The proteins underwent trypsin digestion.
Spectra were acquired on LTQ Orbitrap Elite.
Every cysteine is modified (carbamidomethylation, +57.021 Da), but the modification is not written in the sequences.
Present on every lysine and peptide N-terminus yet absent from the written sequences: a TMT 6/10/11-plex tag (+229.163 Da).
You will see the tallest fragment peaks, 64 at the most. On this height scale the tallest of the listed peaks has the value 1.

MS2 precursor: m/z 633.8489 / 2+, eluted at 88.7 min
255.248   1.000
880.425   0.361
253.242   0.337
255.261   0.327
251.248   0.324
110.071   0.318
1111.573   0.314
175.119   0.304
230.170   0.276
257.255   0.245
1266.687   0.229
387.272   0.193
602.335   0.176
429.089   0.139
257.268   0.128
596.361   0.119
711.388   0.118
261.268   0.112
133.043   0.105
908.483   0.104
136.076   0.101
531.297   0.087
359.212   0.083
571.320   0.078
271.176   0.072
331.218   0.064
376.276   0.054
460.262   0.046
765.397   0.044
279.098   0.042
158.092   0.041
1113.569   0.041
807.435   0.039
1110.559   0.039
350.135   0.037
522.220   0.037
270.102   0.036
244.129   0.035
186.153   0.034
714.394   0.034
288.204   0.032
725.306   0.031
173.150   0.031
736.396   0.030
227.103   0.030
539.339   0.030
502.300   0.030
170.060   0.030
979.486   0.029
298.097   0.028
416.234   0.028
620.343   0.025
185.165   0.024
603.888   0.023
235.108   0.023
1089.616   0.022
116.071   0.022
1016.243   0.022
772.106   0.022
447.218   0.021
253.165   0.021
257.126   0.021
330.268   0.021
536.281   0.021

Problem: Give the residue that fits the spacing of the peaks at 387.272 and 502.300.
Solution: Observed 115.028, residue mass 115.027, matched to aspartate (D).

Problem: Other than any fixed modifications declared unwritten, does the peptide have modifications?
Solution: No, nothing to report.

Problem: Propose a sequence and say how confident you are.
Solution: ETAAYDVIR
Match confidence: 99%

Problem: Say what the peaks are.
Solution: 136.076 [imm(Y)]; 158.092 [y1-17]; 175.119 [y1]; 230.170 [whole tag]; 244.129 [int TAA]; 271.176 [y2-17]; 288.204 [y2]; 331.218 [a1]; 350.135 [int AYD]; 359.212 [b1]; 387.272 [y3]; 460.262 [b2]; 502.300 [y4]; 531.297 [b3]; 602.335 [b4]; 736.396 [y6]; 765.397 [b5]; 807.435 [y7]; 880.425 [b6]; 908.483 [y8]; 979.486 [b7]; 1266.687 [p]

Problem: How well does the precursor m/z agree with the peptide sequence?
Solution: The calculated m/z comes out at 633.8482, for an error of +1.1 ppm.